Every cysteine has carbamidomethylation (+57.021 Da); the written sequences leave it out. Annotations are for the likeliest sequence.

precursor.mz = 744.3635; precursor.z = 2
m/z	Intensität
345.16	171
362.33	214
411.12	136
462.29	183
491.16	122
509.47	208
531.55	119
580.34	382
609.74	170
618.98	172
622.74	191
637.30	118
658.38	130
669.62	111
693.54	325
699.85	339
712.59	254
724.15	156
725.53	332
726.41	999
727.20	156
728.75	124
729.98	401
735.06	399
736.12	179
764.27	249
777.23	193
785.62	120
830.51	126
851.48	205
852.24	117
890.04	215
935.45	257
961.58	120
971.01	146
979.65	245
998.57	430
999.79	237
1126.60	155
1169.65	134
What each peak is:
y3: 362.33
y4: 509.47
y5: 580.34
y6: 693.54
y7: 764.27
y8: 851.48
y9: 998.57
b6: 637.30
b10: 979.65
b11: 1126.60
y3-17: 345.16
b10-18: 961.58
a5: 462.29
prec-18(2+): 735.06
Shortlist:
- FGDGIM[Oxidation]SAIAFNTK	99%
Mods: oxidation on M6 | Calculated monoisotopic mass: 1486.7126 Da | Matched intensity: 38% | Bonds covered: 7 of 13 | Source protein: Cyanate hydratase (cyn1, A0A8I2ZBN7) | Taxon: Verticillium longisporum | Measured neutral mass: 1486.712 Da | Residues the ladder does not order: F1-I5, N12-K14

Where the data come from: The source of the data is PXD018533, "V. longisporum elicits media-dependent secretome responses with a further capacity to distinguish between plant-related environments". Taxon: Verticillium longisporum. The sample: strain: Vl43; material: culture supernatant (exoproteome); medium: simulated xylem medium; time: 4 days in test medium after 4 days pre-culture. The proteins were cleaved with trypsin. Acquisition details: instrument LTQ Orbitrap Velos, fragmentation CID. The fragment scans are low resolution (about ±0.5 m/z).